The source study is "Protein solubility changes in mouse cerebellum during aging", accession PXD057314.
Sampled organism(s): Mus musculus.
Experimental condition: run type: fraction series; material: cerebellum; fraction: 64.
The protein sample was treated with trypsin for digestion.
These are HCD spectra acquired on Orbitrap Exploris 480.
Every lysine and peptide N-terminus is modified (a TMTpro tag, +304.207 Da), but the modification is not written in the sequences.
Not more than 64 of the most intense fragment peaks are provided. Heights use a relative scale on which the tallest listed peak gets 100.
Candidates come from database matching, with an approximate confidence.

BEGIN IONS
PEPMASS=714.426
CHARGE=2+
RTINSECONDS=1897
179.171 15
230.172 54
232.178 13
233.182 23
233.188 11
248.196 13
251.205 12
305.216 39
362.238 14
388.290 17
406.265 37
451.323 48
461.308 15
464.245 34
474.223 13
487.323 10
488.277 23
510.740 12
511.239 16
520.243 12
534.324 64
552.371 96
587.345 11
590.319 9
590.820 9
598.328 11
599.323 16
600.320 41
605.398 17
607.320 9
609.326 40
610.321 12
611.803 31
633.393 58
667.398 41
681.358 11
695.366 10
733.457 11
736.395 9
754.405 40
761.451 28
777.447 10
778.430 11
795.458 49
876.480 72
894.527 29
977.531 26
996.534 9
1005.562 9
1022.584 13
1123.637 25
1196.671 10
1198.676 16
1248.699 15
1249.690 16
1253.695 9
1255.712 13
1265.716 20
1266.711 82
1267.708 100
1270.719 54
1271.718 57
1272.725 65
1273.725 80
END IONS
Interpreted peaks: 451.32 -> y1 +K | 552.37 -> y2 +T | 667.40 -> y3 +D | 795.46 -> y4 +Q | 894.53 -> y5 +V | 1022.58 -> y6 +Q | 406.27 -> b1 +T | 534.32 -> b2 +Q | 633.39 -> b3 +V | 761.45 -> b4 +Q | 876.48 -> b5 +D | 977.53 -> b6 +T | 777.45 -> y4-H2O | 778.43 -> y4-NH3 | 1005.56 -> y6-NH3 | 605.40 -> a3 | 733.46 -> a4 | 305.22 -> intact tag
Possible sequences:
1) TQVQDTK	99%
Chemical formula: C49[13C]14H108N12[15N]4O20
Monoisotopic mass: 1426.8277 Da
Intensity explained: 37%
Backbone bonds with an ion: 6 of 6
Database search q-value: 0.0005
Taxon: Mus musculus
Observed mass: 1426.837 Da